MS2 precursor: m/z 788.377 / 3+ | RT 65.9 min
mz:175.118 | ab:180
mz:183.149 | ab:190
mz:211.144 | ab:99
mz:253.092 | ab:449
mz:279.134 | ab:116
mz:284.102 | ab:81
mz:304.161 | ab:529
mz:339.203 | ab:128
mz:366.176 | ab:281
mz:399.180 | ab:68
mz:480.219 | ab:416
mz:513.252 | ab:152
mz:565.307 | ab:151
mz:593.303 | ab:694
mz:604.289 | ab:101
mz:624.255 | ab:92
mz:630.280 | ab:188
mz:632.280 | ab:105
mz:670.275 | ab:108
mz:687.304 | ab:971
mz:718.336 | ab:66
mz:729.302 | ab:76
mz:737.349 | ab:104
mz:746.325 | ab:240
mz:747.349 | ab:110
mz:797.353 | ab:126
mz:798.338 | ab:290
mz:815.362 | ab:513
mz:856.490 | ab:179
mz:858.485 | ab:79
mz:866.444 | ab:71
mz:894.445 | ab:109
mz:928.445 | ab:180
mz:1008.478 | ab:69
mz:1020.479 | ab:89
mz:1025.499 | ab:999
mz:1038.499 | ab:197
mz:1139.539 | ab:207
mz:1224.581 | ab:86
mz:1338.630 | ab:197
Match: DHINLPGFSGWNPLQGPNDER - 99%
Mods: none
Theoretical neutral mass: 2362.1091 Da
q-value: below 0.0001
Matched peaks:
- 175.118: y1
- 304.161: y2
- 630.280: y5
- 687.304: y6
- 815.362: y7
- 928.445: y8
- 1025.499: y9
- 513.252: y9^2+
- 1139.539: y10
- 253.092: b2
- 366.176: b3
- 480.219: b4
- 593.303: b5
- 894.445: b8
- 1038.499: b10
- 1224.581: b11
- 1338.630: b12
- 718.336: b13^2+
- 670.275: y6-NH3
- 797.353: y7-H2O
- 798.338: y7-NH3
- 399.180: y7-H2O^2+
- 1008.478: y9-NH3
- 1020.479: b10-H2O
- 565.307: a5
- 866.444: a8
- 183.149: internal LP-CO
- 211.144: internal LP
- 339.203: internal PLQ
- 632.280: internal PGFSGW

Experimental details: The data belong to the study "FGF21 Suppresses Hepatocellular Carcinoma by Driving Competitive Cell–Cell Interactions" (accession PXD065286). Origin (species): Canis lupus familiaris. Sample conditions: strain: MDCK; material: cells; genotype: FLAG-tagged ASK1 stable expression with tetracycline-inducible Scrib shRNA; extract: biotin switch, anti-FLAG immunoprecipitation of ASK1, trypsin digest. Proteolysis: trypsin. MS instrument: Q Exactive.